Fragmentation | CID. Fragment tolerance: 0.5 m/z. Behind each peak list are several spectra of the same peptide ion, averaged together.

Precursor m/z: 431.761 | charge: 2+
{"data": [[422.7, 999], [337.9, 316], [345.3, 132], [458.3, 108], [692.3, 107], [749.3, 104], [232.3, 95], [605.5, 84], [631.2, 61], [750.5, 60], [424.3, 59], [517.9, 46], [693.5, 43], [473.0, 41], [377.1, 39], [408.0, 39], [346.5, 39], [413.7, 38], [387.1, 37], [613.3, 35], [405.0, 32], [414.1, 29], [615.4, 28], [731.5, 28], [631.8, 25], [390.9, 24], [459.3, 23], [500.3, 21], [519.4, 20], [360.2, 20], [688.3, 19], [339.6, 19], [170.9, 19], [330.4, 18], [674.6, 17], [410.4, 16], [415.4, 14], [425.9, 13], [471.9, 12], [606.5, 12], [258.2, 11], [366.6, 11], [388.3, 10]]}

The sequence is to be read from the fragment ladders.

The precursor m/z of 431.761 at charge 2+ translates to a neutral mass of 861.507 Da.

y ladder from the C-terminus, baseline water + proton = 19.018:
y2 232.3: +213.3 = a gap, perhaps G + R, or N + V
y3 345.3: +113.0 = L/I
y4 458.3: +113.0 = L/I
y5 605.5: +147.2 = F
y6 692.3: +86.8 = S
y7 749.3: +57.0 = G
End of the y ladder to MH+: 113.2 = L/I

b series | from N-terminus | start H+ (1.007):
b 405.0: +404.0 = residues left unassigned
b 631.2: +226.2 = a gap, perhaps E + P, or L/I + L/I
From the last b ion up to MH+ less water: 213.3 = a gap, perhaps G + R, or N + V

Together the steps give LGSFLL{213.3}, with each open stretch written as its mass. L is written for L/I.

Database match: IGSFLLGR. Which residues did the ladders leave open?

Gap 213.3 -> GR (213.123)
The whole peptide comes to 861.507 Da, against 861.507 measured.

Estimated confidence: firm, 99%
Fragment ions: 232.3 y(2) +GR, 345.3 y(3) +L, 458.3 y(4) +L, 605.5 y(5) +F, 692.3 y(6) +S, 749.3 y(7) +G, 405.0 b(4), 631.2 b(6) +LL, 337.9 y(6)-H2O(2+), 731.5 y(7)-H2O, 387.1 b(4)-H2O, 500.3 b(5)-H2O, 613.3 b(6)-H2O, 422.7 p-H2O(2+), 388.3 b(4)-H2O 13C, 459.3 y(4) 13C, 606.5 y(5) 13C